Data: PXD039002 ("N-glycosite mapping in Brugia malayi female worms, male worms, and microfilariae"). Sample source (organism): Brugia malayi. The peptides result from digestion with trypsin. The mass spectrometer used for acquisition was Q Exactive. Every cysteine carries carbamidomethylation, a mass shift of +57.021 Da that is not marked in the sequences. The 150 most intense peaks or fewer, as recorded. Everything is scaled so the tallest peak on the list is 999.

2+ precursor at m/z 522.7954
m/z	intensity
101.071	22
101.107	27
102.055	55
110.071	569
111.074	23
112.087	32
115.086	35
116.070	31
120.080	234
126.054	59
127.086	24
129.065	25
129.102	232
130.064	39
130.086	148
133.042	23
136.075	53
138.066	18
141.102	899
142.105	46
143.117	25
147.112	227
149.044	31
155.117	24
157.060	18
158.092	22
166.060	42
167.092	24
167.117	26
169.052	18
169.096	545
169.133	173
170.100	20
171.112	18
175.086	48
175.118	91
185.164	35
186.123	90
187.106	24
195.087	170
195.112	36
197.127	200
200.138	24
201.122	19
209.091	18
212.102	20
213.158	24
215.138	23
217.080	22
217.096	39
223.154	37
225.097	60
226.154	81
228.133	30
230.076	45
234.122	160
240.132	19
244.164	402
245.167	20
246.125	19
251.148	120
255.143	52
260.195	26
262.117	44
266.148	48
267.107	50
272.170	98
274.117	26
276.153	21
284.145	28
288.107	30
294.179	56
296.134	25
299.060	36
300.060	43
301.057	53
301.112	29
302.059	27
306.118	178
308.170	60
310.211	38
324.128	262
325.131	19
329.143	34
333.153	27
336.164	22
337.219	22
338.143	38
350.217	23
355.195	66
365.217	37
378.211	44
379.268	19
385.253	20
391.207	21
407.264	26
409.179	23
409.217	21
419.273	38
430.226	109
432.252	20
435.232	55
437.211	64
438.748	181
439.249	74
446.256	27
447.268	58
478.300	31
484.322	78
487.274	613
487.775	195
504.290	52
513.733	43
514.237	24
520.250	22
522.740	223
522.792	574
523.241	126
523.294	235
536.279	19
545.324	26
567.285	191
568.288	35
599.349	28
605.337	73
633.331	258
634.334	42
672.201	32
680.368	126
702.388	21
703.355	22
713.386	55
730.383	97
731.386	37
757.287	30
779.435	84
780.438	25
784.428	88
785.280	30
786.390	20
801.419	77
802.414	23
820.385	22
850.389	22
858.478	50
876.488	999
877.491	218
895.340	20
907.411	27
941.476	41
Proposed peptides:
1) APPVIHGEPK | 99%
Mods: none
Calculated monoisotopic mass: 1043.5764 Da
Precursor error: -0.1 ppm
Explained intensity: 71%
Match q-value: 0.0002
Residues the ladder does not order: G7-E8
Annotated peaks: {"101.107": "imm. K", "102.055": "imm. E", "110.071": "imm. H", "111.074": "imm. H isotope", "129.102": "y1-H2O+", "130.086": "y1-NH3+", "141.102": "a2+", "142.105": "a2+ isotope", "147.112": "y1+", "167.092": "HG-CO internal", "167.117": "PP-CO internal", "169.096": "b2+", "169.133": "PV-CO internal", "170.100": "b2+ isotope", "185.164": "VI-CO internal", "195.087": "HG internal", "195.112": "PP internal", "197.127": "PV internal", "213.158": "VI internal", "223.154": "IH-CO internal", "226.154": "y2-H2O+", "244.164": "y2+", "245.167": "y2+ isotope", "251.148": "IH internal", "266.148": "b3+", "284.145": "y5++", "294.179": "PPV internal", "306.118": "HGE-H2O internal", "308.170": "IHG internal", "310.211": "PVI internal", "324.128": "HGE internal", "325.131": "HGE internal isotope", "337.219": "a4+", "350.217": "VIH internal", "355.195": "y3-H2O+", "365.217": "b4+", "407.264": "PPVI internal", "430.226": "y4+", "437.211": "IHGE internal", "438.748": "y8++", "439.249": "y8++ isotope", "447.268": "PVIH internal", "478.300": "b5+", "487.274": "y9++", "487.775": "y9++ isotope", "504.290": "PVIHG internal", "522.792": "precursor++", "523.294": "precursor++ isotope", "567.285": "y5+", "568.288": "y5+ isotope", "633.331": "PVIHGE internal", "634.334": "PVIHGE internal isotope", "680.368": "y6+", "779.435": "y7+", "780.438": "y7+ isotope", "801.419": "b8+", "858.478": "y8-H2O+", "876.488": "y8+", "877.491": "y8+ isotope"}